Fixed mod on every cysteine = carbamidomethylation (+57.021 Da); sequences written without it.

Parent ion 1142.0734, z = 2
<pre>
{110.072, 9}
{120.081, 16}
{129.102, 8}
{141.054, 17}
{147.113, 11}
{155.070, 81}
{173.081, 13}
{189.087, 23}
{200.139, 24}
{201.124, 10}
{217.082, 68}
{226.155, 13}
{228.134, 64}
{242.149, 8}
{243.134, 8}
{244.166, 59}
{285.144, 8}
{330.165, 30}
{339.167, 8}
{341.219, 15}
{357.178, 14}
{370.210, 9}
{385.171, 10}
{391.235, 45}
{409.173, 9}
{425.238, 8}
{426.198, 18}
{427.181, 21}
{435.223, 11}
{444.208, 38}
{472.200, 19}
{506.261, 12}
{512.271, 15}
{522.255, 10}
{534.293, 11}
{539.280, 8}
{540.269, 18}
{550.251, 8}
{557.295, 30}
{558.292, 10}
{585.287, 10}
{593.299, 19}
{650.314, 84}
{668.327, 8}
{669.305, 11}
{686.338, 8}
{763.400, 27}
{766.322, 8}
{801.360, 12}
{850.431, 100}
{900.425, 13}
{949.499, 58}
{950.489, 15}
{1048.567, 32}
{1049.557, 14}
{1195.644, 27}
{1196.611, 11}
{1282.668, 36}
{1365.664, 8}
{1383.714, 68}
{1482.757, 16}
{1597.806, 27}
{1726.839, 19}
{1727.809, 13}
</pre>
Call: SELNLEDVTSFVVSIGSDFPK
Confidence: almost certain
PTMs: none; Calculated monoisotopic mass: 2282.1318 Da; Error: +0.2 ppm; Explained intensity: 78%; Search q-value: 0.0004; Protein match: DUF502 domain-containing protein (A1356_07625, A0A177PFJ0); Residues whose order the peaks leave open: S1-E2
Ion assignments: y1 at 147.113 | y2 at 244.166 | y3 at 391.235 | y4 at 506.261 | y5 at 593.299 | y6 at 650.314 | y7 at 763.400 | y8 at 850.431 | y9 at 949.499 | y10 at 1048.567 | y11 at 1195.644 | y12 at 1282.668 | y13 at 1383.714 | y15 at 1597.806 | y16 at 1726.839 | b2 at 217.082 | b3 at 330.165 | b4 at 444.208 | b5 at 557.295 | b6 at 686.338 | b7 at 801.360 | b8 at 900.425 | y1-H2O at 129.102 | y2-H2O at 226.155 | b4-H2O at 426.198 | b4-NH3 at 427.181 | b5-H2O at 539.280 | b5-NH3 at 540.269 | b6-H2O at 668.327 | b6-NH3 at 669.305 | a2 at 189.087 | int LN-CO at 200.139 | int VT at 201.124 | int LN at 228.134 | int EL at 243.134 | int ELN-H2O at 339.167 | int LNL at 341.219 | int ELN at 357.178 | int VTSF at 435.223 | int NLED at 472.200 | F immonium at 120.081

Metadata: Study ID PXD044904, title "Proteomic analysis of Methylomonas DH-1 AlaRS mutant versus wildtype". In terms of species, the sample is from Methylomonas sp. The study asks why a single-point mutation (L219M) in alanyl-tRNA synthetase raises lactate tolerance in the methanotroph Methylomonas sp. DH-1. Whole-cell proteomes of strains carrying wild-type AlaRS or AlaRS L219M were compared under normal growth and lactate stress. The sample: strain: DH-1; material: cells; medium: nitrate mineral salts medium with 20% methane. The proteins had been digested by trypsin. MS/MS on Q Exactive Plus, fragmentation by HCD.